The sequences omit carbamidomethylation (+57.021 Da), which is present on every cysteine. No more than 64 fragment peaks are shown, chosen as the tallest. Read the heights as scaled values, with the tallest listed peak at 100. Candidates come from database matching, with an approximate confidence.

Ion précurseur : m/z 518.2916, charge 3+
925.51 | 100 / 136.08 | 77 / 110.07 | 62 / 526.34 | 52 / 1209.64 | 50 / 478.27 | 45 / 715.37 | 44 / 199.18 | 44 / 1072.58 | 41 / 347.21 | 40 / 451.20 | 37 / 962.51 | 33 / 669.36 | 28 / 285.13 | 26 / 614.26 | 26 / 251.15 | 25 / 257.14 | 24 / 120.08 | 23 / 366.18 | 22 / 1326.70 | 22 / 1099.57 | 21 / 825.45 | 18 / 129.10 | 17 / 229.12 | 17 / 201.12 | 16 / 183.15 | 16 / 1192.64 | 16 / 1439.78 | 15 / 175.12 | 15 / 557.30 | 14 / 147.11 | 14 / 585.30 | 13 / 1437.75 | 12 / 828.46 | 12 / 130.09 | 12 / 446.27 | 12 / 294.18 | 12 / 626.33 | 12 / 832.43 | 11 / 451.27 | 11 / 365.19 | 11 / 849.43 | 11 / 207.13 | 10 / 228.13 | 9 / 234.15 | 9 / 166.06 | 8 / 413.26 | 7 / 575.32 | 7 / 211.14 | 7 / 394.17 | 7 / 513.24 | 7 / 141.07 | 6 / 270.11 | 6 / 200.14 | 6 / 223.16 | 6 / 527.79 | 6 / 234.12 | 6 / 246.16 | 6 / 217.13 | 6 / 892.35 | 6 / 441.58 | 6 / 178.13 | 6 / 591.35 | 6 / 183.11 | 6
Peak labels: 147.11 (y1 +K), 294.18 (y2 +F), 478.27 (y4 +PS), 825.45 (y7 +SFL), 1099.57 (y9 +HH), 1326.70 (y11 +NI), 1439.78 (y12 +I), 591.35 (b5), 962.51 (b8 +HSF), 129.10 (y1-H2O), 130.09 (y1-NH3), 199.18 (a2), 365.19 (NIH internal), 110.07 (immonium H), 120.08 (immonium F)
Putative peptide: IINIHHSFLPSFK
P(correct): 99%
Other possibilities: none found
Modified residues: none
Calculated mass: 1551.8562 Da
Mass error: -2.1 ppm
Explained intensity: 28%
Source protein: ACT domain-containing protein (BJF96_g9901, A0A2J8DA83)
Residues: 187-199

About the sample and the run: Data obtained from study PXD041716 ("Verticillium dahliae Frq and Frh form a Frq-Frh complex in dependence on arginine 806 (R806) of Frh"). The sample is from Verticillium dahliae JR2. Sample conditions: strain: JR2; material: mycelium; medium: simulated xylem medium; time: 2 days; extract: GFP pull-down eluate. Digestion protease: trypsin. Instrument | Q Exactive HF. These are deconvoluted peaks, so an ion of higher charge, the precursor included, can appear at its 1+ m/z.